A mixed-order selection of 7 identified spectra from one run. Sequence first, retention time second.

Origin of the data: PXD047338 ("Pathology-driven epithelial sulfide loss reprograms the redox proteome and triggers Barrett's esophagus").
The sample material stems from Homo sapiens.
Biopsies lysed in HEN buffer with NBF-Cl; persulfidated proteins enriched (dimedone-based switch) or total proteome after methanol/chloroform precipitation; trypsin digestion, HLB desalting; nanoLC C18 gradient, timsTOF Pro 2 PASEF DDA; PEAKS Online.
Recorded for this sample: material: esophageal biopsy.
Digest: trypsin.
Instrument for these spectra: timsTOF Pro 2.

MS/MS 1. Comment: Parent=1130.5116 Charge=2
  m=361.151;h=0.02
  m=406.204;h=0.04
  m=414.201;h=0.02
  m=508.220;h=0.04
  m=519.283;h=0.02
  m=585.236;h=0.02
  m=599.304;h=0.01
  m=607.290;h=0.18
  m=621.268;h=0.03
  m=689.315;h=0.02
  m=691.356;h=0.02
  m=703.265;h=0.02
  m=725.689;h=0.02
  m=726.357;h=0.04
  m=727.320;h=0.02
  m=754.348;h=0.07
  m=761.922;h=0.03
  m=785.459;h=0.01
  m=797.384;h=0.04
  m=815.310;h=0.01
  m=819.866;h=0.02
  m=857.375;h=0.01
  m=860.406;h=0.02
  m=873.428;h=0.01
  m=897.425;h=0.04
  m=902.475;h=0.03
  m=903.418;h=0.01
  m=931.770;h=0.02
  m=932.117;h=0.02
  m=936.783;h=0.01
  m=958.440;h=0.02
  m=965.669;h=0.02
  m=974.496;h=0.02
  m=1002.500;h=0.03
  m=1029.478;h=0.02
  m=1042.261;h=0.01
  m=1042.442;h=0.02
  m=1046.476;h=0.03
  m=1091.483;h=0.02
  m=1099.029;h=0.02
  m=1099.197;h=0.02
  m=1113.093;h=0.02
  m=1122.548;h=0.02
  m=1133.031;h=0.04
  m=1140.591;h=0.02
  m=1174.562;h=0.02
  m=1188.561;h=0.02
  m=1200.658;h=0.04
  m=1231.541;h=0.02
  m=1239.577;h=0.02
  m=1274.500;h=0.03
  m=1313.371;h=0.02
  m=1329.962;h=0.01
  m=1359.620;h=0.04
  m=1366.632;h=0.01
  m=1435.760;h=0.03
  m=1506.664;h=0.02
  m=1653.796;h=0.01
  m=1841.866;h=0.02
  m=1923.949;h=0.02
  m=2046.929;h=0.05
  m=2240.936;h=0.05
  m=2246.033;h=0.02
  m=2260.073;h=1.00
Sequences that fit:
- NVM[+15.9949]FVFFQGETFDYIGSSR (high)
Annotation:
361.151,b3
406.204,y4
508.220,b4
519.283,y5
607.290,b5
726.357,a6
754.348,b6
797.384,y7
1029.478,b8
1231.541,y11
1359.620,y12
1506.664,y13
2046.929,y17
Recorded at 124.5 min

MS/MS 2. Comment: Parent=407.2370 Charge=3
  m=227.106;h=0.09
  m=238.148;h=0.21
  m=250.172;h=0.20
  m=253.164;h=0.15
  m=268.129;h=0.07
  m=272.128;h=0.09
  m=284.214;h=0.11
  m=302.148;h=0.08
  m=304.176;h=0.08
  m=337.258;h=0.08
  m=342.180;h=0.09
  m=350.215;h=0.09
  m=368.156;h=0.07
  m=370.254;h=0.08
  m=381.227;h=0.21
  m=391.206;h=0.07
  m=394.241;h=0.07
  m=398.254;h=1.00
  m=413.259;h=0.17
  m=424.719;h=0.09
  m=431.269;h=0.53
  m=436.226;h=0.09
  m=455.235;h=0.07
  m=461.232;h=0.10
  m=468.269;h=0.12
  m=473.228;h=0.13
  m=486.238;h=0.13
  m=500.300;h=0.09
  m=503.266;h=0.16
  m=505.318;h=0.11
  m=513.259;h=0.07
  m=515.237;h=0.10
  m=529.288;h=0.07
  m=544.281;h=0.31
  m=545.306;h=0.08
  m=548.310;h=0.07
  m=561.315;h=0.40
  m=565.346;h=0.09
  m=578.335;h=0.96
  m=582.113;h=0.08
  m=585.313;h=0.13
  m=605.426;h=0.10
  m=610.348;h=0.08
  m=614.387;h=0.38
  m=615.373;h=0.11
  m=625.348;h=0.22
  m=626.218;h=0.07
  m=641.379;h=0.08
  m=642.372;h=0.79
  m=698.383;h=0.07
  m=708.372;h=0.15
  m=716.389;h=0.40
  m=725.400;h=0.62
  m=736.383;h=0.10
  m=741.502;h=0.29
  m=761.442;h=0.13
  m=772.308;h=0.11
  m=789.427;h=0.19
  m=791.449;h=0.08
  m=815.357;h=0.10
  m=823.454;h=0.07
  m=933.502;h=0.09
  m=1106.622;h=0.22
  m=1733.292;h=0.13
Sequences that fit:
- LRQPFFQKR (high)
Annotation:
253.164,b2-NH3
370.254,a3
381.227,b3-NH3
398.254,b3
413.259,y3-H2O
431.269,y3
529.288,int RQPF
545.306,y8-NH3 2+
561.315,y4-NH3
578.335,y4
610.348,prec 2+
625.348,b5-NH3
642.372,b5
708.372,y5-NH3
725.400,y5
761.442,a6
789.427,b6
933.502,y7-NH3
1106.622,y8
Recorded at 31.3 min

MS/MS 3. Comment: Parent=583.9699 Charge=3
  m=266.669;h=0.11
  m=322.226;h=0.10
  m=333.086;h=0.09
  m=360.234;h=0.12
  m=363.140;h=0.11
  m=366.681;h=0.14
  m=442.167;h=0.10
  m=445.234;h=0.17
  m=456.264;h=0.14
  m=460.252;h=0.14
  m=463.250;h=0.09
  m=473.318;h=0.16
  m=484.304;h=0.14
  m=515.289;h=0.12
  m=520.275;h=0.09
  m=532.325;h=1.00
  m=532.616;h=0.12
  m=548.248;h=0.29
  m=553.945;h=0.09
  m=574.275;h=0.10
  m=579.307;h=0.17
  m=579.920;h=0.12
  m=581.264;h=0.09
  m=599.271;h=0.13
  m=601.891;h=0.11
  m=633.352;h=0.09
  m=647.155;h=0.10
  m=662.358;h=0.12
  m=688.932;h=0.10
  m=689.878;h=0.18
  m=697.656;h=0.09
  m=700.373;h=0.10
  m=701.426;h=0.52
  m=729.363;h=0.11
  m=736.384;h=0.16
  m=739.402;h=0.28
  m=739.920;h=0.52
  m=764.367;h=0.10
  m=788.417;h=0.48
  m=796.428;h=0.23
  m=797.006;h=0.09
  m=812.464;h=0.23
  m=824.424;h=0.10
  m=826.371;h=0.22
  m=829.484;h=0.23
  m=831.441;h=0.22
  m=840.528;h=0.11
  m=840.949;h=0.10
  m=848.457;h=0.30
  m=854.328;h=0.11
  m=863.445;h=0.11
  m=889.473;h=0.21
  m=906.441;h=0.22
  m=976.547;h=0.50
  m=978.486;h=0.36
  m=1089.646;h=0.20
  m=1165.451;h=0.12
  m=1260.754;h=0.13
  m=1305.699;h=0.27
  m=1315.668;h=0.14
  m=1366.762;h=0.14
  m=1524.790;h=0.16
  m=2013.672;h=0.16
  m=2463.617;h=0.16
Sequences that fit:
- ASNTADTLFQEVLGRK (high)
Annotation:
360.234,y3
473.318,y4
701.426,y6
739.402,y13 2+
796.428,y14 2+
812.464,y7-NH3
829.484,y7
976.547,y8
1089.646,y9
1305.699,y11
Recorded at 97.0 min

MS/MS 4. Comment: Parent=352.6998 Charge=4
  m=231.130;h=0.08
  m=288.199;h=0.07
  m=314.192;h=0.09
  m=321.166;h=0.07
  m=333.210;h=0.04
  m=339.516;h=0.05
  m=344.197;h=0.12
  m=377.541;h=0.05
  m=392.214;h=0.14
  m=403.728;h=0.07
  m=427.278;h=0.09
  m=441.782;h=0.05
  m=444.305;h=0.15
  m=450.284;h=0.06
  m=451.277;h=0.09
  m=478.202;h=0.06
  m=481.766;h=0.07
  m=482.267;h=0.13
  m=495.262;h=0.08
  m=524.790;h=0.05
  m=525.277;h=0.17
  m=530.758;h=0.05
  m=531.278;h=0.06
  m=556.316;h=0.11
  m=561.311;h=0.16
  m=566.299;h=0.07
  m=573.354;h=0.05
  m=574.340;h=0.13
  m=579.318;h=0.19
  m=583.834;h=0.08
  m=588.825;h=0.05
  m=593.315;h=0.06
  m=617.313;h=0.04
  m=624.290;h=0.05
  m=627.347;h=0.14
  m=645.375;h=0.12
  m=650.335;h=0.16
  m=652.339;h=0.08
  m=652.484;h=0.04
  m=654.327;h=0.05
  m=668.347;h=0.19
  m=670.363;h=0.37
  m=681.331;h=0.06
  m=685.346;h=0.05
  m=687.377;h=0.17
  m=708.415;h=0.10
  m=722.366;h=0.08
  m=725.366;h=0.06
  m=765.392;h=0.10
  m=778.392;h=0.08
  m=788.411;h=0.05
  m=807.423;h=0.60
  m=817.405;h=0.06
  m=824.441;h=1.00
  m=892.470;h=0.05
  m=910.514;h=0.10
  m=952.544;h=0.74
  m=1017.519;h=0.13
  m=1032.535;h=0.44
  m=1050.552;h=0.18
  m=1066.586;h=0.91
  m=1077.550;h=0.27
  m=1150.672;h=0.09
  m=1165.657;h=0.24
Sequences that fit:
- EIVNKHNELRR (high)
Annotation:
314.192,y2-NH3
344.197,y5 2+
403.728,y6-H2O 2+
427.278,y3-NH3
444.305,y3
524.790,y8-H2O 2+
525.277,y8-NH3 2+
556.316,y4-NH3
573.354,y4
670.363,y5-NH3
687.377,y5
807.423,y6-NH3
824.441,y6
952.544,y7
1066.586,y8
1077.550,b9
1165.657,y9
Recorded at 9.6 min

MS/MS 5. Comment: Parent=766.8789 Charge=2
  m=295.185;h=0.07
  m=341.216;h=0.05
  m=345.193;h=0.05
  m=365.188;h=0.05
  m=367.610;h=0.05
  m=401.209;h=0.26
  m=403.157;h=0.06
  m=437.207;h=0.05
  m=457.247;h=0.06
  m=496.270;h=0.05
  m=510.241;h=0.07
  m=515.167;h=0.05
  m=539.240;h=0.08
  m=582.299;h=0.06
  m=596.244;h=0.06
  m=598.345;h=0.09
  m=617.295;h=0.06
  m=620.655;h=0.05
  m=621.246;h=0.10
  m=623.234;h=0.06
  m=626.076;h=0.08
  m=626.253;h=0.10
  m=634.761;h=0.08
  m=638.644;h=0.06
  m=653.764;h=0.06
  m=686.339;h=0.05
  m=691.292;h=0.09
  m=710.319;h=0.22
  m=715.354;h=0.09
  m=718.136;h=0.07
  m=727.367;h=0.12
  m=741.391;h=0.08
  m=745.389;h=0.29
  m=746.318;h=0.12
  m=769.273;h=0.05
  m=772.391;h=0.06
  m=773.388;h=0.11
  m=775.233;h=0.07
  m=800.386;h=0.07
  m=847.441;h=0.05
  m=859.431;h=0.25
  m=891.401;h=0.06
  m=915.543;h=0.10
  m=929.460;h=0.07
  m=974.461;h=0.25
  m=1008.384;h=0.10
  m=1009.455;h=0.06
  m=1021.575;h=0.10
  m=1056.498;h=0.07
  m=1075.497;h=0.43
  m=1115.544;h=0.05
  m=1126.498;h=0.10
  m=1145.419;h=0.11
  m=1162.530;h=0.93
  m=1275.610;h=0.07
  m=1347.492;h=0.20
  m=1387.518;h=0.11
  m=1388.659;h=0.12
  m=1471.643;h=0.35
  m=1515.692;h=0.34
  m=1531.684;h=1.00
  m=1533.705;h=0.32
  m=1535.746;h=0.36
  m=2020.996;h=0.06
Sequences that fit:
- GSLISTDSGNSLPER (high)
Annotation:
401.209,y3
686.339,y13-NH3 2+
772.391,y7
859.431,y8
974.461,y9
1075.497,y10
1162.530,y11
1275.610,y12
Recorded at 50.8 min

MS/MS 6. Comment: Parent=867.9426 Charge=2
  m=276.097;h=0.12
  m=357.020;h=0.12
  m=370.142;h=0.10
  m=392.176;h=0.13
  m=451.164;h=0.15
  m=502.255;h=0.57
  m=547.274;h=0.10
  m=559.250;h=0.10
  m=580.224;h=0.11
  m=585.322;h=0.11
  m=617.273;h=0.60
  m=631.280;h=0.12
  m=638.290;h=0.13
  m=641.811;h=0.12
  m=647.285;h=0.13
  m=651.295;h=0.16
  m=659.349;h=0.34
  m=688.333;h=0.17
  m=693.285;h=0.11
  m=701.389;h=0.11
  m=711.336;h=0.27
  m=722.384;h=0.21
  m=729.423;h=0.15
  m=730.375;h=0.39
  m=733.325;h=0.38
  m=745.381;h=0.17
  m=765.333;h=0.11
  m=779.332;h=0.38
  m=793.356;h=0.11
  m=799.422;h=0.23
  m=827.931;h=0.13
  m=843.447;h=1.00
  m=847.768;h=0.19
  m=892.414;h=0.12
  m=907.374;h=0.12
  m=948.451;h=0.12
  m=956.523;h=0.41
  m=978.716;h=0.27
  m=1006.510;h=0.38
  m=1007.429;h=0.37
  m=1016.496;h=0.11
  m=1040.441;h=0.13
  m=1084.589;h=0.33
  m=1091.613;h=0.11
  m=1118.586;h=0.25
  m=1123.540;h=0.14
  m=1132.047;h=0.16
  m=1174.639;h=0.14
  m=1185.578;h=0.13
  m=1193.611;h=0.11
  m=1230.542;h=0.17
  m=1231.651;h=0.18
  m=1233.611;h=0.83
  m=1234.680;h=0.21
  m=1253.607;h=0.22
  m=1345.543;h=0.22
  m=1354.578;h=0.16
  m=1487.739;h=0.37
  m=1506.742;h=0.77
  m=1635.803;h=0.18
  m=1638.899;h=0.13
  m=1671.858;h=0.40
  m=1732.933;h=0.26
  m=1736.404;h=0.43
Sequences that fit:
- VEQM[+15.9949]FQILLDPEEK (fairly high)
Annotation:
502.255,y4
617.273,y5
730.375,y6
779.332,b6
843.447,y7
892.414,b7
956.523,y8
1084.589,y9
1118.586,b9
1231.651,y10
1233.611,b10
1506.742,y12
1635.803,y13
Recorded at 91.9 min

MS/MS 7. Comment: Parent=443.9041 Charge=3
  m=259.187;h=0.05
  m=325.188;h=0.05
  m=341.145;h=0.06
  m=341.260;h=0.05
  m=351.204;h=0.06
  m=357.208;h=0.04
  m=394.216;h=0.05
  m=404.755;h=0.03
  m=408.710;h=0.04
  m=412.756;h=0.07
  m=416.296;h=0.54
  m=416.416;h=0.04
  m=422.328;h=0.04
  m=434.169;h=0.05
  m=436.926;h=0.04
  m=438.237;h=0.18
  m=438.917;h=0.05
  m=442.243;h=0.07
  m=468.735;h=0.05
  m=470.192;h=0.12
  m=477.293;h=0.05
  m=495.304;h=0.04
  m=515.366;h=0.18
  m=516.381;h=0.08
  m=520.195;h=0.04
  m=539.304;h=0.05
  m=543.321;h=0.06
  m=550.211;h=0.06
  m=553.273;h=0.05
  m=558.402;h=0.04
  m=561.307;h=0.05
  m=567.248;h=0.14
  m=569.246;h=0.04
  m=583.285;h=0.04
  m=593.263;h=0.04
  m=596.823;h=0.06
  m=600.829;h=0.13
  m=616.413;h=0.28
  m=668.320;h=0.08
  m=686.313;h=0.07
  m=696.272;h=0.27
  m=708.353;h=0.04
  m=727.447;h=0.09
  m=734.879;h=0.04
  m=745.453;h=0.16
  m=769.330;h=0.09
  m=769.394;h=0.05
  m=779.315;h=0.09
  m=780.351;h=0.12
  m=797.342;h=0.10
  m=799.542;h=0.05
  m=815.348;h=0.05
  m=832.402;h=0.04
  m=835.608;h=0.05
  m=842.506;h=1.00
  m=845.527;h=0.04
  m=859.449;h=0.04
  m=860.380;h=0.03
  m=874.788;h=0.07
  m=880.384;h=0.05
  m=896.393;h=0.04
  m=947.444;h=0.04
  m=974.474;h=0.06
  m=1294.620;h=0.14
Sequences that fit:
- EDDKPETVIKR (high)
Annotation:
412.756,y7-H2O 2+
416.296,y3
470.192,b4-H2O
477.293,y8-NH3 2+
515.366,y4
543.321,y9 2+
600.829,y10 2+
616.413,y5
696.272,b6-H2O
727.447,y6-H2O
745.453,y6
815.348,b7
842.506,y7
896.393,b8-H2O
Recorded at 17.7 min